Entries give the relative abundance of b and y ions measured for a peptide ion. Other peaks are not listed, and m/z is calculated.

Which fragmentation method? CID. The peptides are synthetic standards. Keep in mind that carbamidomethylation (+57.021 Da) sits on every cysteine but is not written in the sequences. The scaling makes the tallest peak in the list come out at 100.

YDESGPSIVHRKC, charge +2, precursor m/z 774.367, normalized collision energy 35
Mz=279.098, i=3, ann=b2;
Mz=307.143, i=4, ann=y2;
Mz=408.140, i=2, ann=b3;
Mz=450.248, i=2, ann=y7++;
Mz=463.245, i=18, ann=y3;
Mz=495.172, i=2, ann=b4;
Mz=498.774, i=11, ann=y8++;
Mz=527.285, i=14, ann=y9++;
Mz=552.194, i=2, ann=b5;
Mz=570.801, i=38, ann=y10++;
Mz=600.303, i=42, ann=y4;
Mz=621.299, i=5, ann=b11++;
Mz=635.322, i=100, ann=y11++;
Mz=685.347, i=89, ann=b12++;
Mz=692.836, i=11, ann=y12++;
Mz=699.372, i=47, ann=y5;
Mz=736.278, i=3, ann=b7;
Mz=812.456, i=9, ann=y6;
Mz=849.362, i=4, ann=b8;
Mz=899.488, i=4, ann=y7;
Mz=948.431, i=5, ann=b9;
Mz=996.541, i=22, ann=y8;
Mz=1053.562, i=14, ann=y9;
Mz=1085.490, i=17, ann=b10;
Mz=1140.594, i=6, ann=y10;
Mz=1241.591, i=9, ann=b11;
Mz=1269.637, i=2, ann=y11;
Mz=1369.686, i=1, ann=b12

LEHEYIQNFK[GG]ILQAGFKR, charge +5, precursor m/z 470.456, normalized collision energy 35
Mz=175.119, i=2, ann=y1;
Mz=225.645, i=1, ann=y3++;
Mz=243.134, i=3, ann=b2;
Mz=254.156, i=1, ann=y4++;
Mz=255.121, i=2, ann=b4++;
Mz=289.674, i=2, ann=y5++;
Mz=303.214, i=1, ann=y2;
Mz=311.527, i=1, ann=y8+++;
Mz=336.653, i=2, ann=b5++;
Mz=353.703, i=13, ann=y6++;
Mz=380.193, i=8, ann=b3;
Mz=393.195, i=4, ann=b6++;
Mz=410.245, i=52, ann=y7++;
Mz=441.263, i=39, ann=y10+++;
Mz=450.282, i=6, ann=y3;
Mz=457.224, i=6, ann=b7++;
Mz=479.277, i=10, ann=y11+++;
Mz=507.304, i=10, ann=y4;
Mz=509.235, i=3, ann=b4;
Mz=510.596, i=7, ann=b11+++;
Mz=514.246, i=6, ann=b8++;
Mz=521.963, i=13, ann=y12+++;
Mz=548.291, i=4, ann=b12+++;
Mz=559.658, i=100, ann=y13+++;
Mz=578.341, i=15, ann=y5;
Mz=587.780, i=26, ann=b9++;
Mz=614.012, i=8, ann=y14+++;
Mz=657.027, i=3, ann=y15+++;
Mz=661.391, i=6, ann=y10++;
Mz=672.299, i=12, ann=b5;
Mz=706.399, i=13, ann=y6;
Mz=708.849, i=3, ann=b10++;
Mz=718.412, i=7, ann=y11++;
Mz=765.391, i=2, ann=b11++;
Mz=782.441, i=2, ann=y12++;
Mz=785.383, i=7, ann=b6;
Mz=819.484, i=1, ann=y7;
Mz=913.441, i=2, ann=b7;
Mz=1027.484, i=1, ann=b8

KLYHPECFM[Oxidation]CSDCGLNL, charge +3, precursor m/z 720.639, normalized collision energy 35
Mz=246.145, i=6, ann=y2;
Mz=384.706, i=1, ann=b6++;
Mz=416.250, i=1, ann=y4;
Mz=464.721, i=2, ann=b7++;
Mz=538.255, i=4, ann=b8++;
Mz=542.309, i=5, ann=b4;
Mz=576.281, i=3, ann=y5;
Mz=611.773, i=14, ann=b9++;
Mz=639.361, i=23, ann=b5;
Mz=691.308, i=5, ann=y6;
Mz=735.304, i=4, ann=b11++;
Mz=778.340, i=2, ann=y7;
Mz=792.818, i=11, ann=b12++;
Mz=872.833, i=8, ann=b13++;
Mz=901.344, i=24, ann=b14++;
Mz=928.435, i=2, ann=b7;
Mz=938.371, i=4, ann=y8;
Mz=957.886, i=100, ann=b15++;
Mz=959.865, i=15, ann=y15++;
Mz=1014.907, i=82, ann=b16++;
Mz=1016.407, i=48, ann=y16++;
Mz=1085.406, i=2, ann=y9

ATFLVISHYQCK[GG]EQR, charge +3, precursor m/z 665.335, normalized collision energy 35
Mz=303.178, i=11, ann=y2;
Mz=320.160, i=6, ann=b3;
Mz=337.683, i=1, ann=y4++;
Mz=417.698, i=3, ann=y5++;
Mz=432.220, i=5, ann=y3;
Mz=433.245, i=13, ann=b4;
Mz=532.313, i=14, ann=b5;
Mz=563.259, i=6, ann=y7++;
Mz=580.809, i=3, ann=b10++;
Mz=631.788, i=23, ann=y8++;
Mz=645.397, i=12, ann=b6;
Mz=674.358, i=3, ann=y4;
Mz=675.304, i=27, ann=y9++;
Mz=731.846, i=80, ann=y10++;
Mz=732.429, i=64, ann=b7;
Mz=781.381, i=97, ann=y11++;
Mz=781.893, i=100, ann=b12++;
Mz=834.389, i=10, ann=y5;
Mz=837.923, i=42, ann=y12++;
Mz=846.414, i=6, ann=b13++;
Mz=869.488, i=4, ann=b8;
Mz=910.443, i=4, ann=b14++;
Mz=911.457, i=44, ann=y13++;
Mz=962.447, i=5, ann=y6;
Mz=1032.551, i=2, ann=b9;
Mz=1125.511, i=3, ann=y7;
Mz=1160.610, i=4, ann=b10;
Mz=1320.641, i=1, ann=b11

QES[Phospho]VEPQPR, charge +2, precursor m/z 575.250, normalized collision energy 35
Mz=175.119, i=1, ann=y1;
Mz=258.108, i=3, ann=b2;
Mz=272.172, i=22, ann=y2;
Mz=363.201, i=2, ann=y6++;
Mz=400.230, i=2, ann=y3;
Mz=425.107, i=2, ann=b3;
Mz=497.283, i=100, ann=y4;
Mz=511.221, i=1, ann=y8++;
Mz=626.326, i=45, ann=y5;
Mz=653.218, i=9, ann=b5;
Mz=725.394, i=5, ann=y6;
Mz=878.329, i=2, ann=b7;
Mz=892.392, i=5, ann=y7

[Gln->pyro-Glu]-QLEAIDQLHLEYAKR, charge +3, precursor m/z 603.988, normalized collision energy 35
Mz=225.123, i=6, ann=b2;
Mz=354.166, i=16, ann=b3;
Mz=390.224, i=1, ann=y6++;
Mz=425.203, i=37, ann=b4;
Mz=458.754, i=5, ann=y7++;
Mz=515.296, i=8, ann=y8++;
Mz=537.314, i=2, ann=y4;
Mz=538.287, i=10, ann=b5;
Mz=579.325, i=10, ann=y9++;
Mz=636.838, i=100, ann=y10++;
Mz=637.325, i=87, ann=b11++;
Mz=666.357, i=1, ann=y5;
Mz=693.380, i=44, ann=y11++;
Mz=728.899, i=52, ann=y12++;
Mz=779.441, i=2, ann=y6;
Mz=793.420, i=8, ann=y13++;
Mz=916.500, i=1, ann=y7